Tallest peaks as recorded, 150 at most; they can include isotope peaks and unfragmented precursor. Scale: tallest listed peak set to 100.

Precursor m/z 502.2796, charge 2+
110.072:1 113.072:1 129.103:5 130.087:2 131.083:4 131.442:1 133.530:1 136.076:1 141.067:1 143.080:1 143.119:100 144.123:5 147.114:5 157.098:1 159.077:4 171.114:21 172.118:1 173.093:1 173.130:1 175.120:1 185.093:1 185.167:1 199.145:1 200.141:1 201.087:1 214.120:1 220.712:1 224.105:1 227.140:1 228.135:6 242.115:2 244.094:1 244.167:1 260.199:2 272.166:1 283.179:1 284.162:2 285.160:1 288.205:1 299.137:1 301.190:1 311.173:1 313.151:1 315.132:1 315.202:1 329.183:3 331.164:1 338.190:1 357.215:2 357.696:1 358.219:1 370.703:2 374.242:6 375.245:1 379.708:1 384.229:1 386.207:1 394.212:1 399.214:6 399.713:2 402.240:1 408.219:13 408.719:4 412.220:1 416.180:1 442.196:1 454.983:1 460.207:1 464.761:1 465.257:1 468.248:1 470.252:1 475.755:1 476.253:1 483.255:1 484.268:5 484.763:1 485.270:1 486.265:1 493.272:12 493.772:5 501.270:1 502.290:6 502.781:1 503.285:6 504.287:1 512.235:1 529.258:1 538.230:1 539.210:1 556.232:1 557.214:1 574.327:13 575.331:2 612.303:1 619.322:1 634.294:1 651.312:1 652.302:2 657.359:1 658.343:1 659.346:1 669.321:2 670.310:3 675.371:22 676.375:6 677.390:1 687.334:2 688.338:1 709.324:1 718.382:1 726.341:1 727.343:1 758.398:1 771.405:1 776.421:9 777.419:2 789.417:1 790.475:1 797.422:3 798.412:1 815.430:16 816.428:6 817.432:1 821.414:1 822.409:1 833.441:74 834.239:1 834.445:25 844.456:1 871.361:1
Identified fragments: 147.114 y1 +K, 260.199 y2 +L, 374.242 y3 +N, 574.327 y5 +AE, 675.371 y6 +T, 338.190 y6²⁺, 776.421 y7 +T, 833.441 y8 +G, 171.114 b2 +GI, 228.135 b3 +G, 329.183 b4 +T, 129.103 y1-H2O, 130.087 y1-NH3, 357.215 y3-NH3, 657.359 y6-H2O, 658.343 y6-NH3, 379.708 y7-H2O²⁺, 815.430 y8-H2O, 408.219 y8-H2O²⁺, 464.761 y9-H2O²⁺, 465.257 y9-NH3²⁺, 311.173 b4-H2O, 412.220 b5-H2O, 483.255 b6-H2O, 612.303 b7-H2O, 726.341 b8-H2O, 143.119 a2, 200.141 a3, 301.190 a4, 493.272 p-H2O²⁺, 131.083 GT-CO internal, 141.067 GT-H2O internal, 159.077 GT internal, 173.093 TA internal, 201.087 AE internal, 244.094 EN internal, 315.132 AEN internal, 331.164 GTTA internal, 416.180 TAEN internal, 144.123 a2 iso1, 172.118 b2 iso1, 358.219 y3-NH3 iso1, 375.245 y3 iso1, 408.719 y8-H2O²⁺ iso1, 493.772 p-H2O²⁺ iso1, 575.331 y5 iso1, 676.375 y6 iso1, 727.343 b8-H2O iso1, 777.419 y7 iso1, 816.428 y8-H2O iso1, 817.432 y8-H2O iso2, 834.445 y8 iso1
Best hit: GIGTTAENLK
Confidence: confident
Calculated mass: 1002.5346 Da
Mass error: +10.0 ppm
Explained intensity: 81%
Bonds covered: 7 of 9
Protein: Rubrerythrin (C3Y92_09105, A0A4P6HKD0)
Neutral mass: 1002.545 Da
Order not fixed by the main ion series: G1-I2, A6-E7

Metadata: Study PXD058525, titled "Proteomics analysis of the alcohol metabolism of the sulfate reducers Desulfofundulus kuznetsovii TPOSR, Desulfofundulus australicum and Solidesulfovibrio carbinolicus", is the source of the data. Sample details: material: cells; genotype: wild type; treatment: electron donor: ethanol; dose: 20 mM; medium: sulfate basal medium with cobalt and vitamin B12; time: mid-exponential phase. The digestion used trypsin. MS instrument: Orbitrap Exploris 480 | fragmentation: HCD.